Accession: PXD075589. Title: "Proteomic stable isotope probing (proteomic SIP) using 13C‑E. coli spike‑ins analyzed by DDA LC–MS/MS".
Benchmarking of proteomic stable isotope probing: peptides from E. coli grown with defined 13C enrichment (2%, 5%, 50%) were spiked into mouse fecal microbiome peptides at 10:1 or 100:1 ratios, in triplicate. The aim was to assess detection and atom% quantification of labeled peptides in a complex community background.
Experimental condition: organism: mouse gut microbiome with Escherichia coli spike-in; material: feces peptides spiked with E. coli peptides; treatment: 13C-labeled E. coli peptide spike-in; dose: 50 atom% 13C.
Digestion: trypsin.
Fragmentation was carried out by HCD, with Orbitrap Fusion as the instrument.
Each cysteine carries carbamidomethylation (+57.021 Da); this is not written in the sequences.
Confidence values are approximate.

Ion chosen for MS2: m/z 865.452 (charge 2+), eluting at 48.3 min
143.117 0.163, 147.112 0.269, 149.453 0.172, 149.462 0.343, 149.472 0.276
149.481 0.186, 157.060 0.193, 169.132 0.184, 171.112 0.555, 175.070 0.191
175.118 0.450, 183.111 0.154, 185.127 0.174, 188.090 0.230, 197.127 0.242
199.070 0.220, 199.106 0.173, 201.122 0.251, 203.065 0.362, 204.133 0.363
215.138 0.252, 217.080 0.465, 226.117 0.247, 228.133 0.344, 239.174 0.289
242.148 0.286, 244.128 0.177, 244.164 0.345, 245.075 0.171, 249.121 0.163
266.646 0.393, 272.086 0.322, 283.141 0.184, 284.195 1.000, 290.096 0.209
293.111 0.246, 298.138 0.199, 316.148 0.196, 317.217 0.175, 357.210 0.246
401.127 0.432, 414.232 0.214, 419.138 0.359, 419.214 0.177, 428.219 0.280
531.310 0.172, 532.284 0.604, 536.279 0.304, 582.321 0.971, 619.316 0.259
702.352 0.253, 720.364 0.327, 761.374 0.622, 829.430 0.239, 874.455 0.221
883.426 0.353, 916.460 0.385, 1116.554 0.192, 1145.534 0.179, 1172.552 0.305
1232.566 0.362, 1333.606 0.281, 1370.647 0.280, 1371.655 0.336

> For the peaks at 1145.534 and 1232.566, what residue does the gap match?
They sit 87.032 apart, and that matches serine (S) (residue mass 87.032).

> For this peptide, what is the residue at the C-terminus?
Arginine, written R.

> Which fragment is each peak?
{"284.195": "b3", "171.112": "b2", "175.118": "y1", "916.460": "y9", "1232.566": "y13", "1371.655": "b15", "1333.606": "y14", "829.430": "y8", "1145.534": "y12", "143.117": "a2"}

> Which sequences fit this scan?
IGILTSGGDSPGMNAAIR
Reliability: 99%

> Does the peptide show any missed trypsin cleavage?
No missed cleavages.

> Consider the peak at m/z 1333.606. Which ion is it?
m/z 1333.606: y14, the last 14 residues (TSGGDSPGMNAAIR), charge 1+.

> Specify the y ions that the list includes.
y1, y8, y9, y12, y13 and y14.

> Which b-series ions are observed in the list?
b2, b3 and b15.